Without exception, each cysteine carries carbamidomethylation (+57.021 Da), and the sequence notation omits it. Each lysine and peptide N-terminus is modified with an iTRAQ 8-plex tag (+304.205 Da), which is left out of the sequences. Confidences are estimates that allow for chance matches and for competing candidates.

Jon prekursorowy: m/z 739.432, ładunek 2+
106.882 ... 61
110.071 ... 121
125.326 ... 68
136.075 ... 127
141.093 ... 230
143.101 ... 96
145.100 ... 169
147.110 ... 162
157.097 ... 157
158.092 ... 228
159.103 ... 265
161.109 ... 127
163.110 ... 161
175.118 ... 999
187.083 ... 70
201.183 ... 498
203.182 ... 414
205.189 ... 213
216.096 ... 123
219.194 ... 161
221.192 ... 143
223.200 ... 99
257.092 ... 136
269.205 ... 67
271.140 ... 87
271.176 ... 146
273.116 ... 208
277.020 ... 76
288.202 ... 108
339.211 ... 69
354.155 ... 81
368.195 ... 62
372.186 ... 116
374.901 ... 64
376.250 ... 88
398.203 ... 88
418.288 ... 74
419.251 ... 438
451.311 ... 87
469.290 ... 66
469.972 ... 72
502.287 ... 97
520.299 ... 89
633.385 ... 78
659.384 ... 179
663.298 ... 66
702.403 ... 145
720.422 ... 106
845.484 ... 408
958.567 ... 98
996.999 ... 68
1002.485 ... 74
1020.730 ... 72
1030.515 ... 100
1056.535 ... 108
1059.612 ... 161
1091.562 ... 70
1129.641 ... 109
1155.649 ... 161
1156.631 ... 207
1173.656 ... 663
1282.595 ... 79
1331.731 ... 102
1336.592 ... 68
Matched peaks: y1 +R at 175.118; y2 +L at 288.202; y6 at 659.384; y8 +SV at 845.484; y9 +I at 958.567; y10 +T at 1059.612; b1 +N at 419.251; b2 +T at 520.299; b3 +I at 633.385; b4 +S at 720.422; y1-17 at 158.092; y2-17 at 271.176; b2-18 at 502.287; b4-18 at 702.403; b9-17 at 1173.656; GNV internal at 271.140; TGN internal at 273.116; VTGN internal at 372.186
ID: NTISVTGNVLR, 99%
Explained intensity: 43%
Bond coverage: 7 of 10
Source protein: Isocitrate dehydrogenase (NADP(+)) (PHATRDRAFT_45017, B7FVA8)
Species: Phaeodactylum tricornutum

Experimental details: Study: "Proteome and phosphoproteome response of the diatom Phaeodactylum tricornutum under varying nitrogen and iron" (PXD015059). Sample from Phaeodactylum tricornutum. Experimental condition: material: cells. The proteins were cleaved with trypsin. Acquired on LTQ Orbitrap Velos.